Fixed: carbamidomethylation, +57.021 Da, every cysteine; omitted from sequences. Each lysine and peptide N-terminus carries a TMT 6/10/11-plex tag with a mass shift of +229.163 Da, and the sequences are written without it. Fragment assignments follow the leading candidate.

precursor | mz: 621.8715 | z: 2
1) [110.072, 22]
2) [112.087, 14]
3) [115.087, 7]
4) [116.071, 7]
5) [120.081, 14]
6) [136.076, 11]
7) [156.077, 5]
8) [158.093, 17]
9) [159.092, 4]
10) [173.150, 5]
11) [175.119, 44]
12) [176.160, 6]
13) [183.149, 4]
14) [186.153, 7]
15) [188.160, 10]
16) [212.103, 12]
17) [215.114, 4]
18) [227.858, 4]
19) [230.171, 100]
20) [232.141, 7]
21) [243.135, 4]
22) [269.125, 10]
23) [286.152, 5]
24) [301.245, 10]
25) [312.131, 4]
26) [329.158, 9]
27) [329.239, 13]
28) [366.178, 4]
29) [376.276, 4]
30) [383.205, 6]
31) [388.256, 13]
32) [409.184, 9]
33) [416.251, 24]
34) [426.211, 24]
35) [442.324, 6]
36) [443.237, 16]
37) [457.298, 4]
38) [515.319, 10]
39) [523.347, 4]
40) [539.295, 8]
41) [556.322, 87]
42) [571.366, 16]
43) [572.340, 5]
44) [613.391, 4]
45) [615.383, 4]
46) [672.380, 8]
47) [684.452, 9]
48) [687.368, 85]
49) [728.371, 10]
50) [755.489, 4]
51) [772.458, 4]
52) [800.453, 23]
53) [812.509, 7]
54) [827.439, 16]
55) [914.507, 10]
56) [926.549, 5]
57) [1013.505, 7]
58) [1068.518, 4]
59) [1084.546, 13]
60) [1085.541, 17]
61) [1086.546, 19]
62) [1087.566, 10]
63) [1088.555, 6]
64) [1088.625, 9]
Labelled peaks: 175.119 y1 +R; 672.380 y7; 914.507 y9 +LE; 329.239 b1 +V; 442.324 b2 +L; 571.366 b3 +E; 684.452 b4 +L; 755.489 b5 +A; 812.509 b6 +G; 926.549 b7 +N; 158.093 y1-17; 301.245 a1; 112.087 immonium R-17; 230.171 tag ion
Likeliest peptide: VLELAGNAAR
Confidence: 0.99
PTMs: only the fixed ones | Formula: C51[13C]4H96N15[15N]O16 | Precursor mass error: -0.8 ppm | Matched intensity: 30% | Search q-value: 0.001 | Peptide ends: one end was not made by the enzyme

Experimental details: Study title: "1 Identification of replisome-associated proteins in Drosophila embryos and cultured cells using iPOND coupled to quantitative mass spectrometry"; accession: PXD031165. Source species: Drosophila melanogaster. Conditions of this sample: extract: iPOND streptavidin pull-down of EdU-labelled nascent chromatin; multiplexed conditions: EdU pulse and thymidine chase replicates. Enzyme: trypsin. These are HCD spectra.